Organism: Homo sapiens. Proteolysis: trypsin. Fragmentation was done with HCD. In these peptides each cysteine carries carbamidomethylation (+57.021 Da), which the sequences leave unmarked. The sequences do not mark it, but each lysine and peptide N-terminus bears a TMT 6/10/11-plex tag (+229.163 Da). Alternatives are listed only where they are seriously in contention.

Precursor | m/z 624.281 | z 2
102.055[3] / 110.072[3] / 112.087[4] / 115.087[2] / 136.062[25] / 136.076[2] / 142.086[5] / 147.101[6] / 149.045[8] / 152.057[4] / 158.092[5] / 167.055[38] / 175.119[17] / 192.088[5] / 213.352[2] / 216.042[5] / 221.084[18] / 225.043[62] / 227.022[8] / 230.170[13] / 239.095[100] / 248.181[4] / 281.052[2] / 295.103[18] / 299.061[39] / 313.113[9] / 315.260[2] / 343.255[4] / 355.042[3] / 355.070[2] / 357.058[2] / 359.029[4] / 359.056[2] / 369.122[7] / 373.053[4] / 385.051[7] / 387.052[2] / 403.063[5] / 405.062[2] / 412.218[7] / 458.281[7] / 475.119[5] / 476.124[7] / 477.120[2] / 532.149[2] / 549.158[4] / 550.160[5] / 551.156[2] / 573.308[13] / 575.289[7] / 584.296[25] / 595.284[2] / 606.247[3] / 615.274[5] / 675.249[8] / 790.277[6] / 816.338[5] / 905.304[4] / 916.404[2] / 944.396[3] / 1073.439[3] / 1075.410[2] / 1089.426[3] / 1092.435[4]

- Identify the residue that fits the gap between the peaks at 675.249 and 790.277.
  The distance between the peaks is 115.028, which fits the residue mass of aspartate (D), 115.027.

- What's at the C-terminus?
  The residue is arginine (R).

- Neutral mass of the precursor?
  It comes to 1246.547 Da, via (m/z − 1.00728) × 2.

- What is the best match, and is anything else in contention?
  LDDY(ph)QER (prob. 0.99)

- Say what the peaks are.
  102.055: immonium E | 112.087: immonium R-17 | 136.076: immonium Y | 158.092: y1-17 | 175.119: y1 | 216.042: immonium Y(ph) | 230.170: whole tag | 315.260: a1 | 343.255: b1 | 458.281: b2 | 573.308: b3 | 575.289: precursor-98^2 | 615.274: precursor-18^2 | 675.249: y4 | 790.277: y5 | 816.338: b4 | 905.304: y6 | 916.404: a5 | 944.396: b5 | 1073.439: b6

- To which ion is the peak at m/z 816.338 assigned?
  Peak at m/z 816.338, assigned b4: the first 4 residues (LDDY), charge 1+.

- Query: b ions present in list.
  b1, b2, b3, b4, b5 and b6.

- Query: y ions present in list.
  y1, y4, y5 and y6.

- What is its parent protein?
  Caprin-1 (CAPRIN1, Q14444), residues 75 to 81.